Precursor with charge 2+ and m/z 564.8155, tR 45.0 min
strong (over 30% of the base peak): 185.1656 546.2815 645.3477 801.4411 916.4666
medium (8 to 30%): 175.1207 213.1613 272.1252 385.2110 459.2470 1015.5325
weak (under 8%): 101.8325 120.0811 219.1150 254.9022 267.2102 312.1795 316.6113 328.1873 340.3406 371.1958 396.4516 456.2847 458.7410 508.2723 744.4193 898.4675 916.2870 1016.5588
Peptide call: LVDGVVSFHR (99%)
PTMs: none | Formula: C51H81N15O14 | Cleavages seen: 9 of 9 | Source protein: Large ribosomal subunit protein bL27 (rpmA, A0A1M6FIC6) | Order not fixed by the main ion series: none
Ion assignments:
916.4666	y8
185.1656	a2
645.3477	y5
546.2815	y4
801.4411	y7
213.1613	b2
272.1252	int VDG
175.1207	y1
1015.5325	y9
385.2110	b4
459.2470	y3
744.4193	y6
328.1873	b3
312.1795	y2
458.7410	y8(2+)
120.0811	imm. F
371.1958	int VDGV
508.2723	y9(2+)
898.4675	y8-H2O

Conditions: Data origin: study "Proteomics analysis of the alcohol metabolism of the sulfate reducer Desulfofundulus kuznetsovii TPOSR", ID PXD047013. The specimen is from Desulfofundulus sp. TPOSR. Sample details: strain: TPOSR (DSM 110707); genome: GCF_011393055.1; material: cells; treatment: lactate (20 mM) as electron donor; time: mid-exponential phase. Digestion: trypsin. MS2 spectra: HCD, acquired on Orbitrap Exploris 480.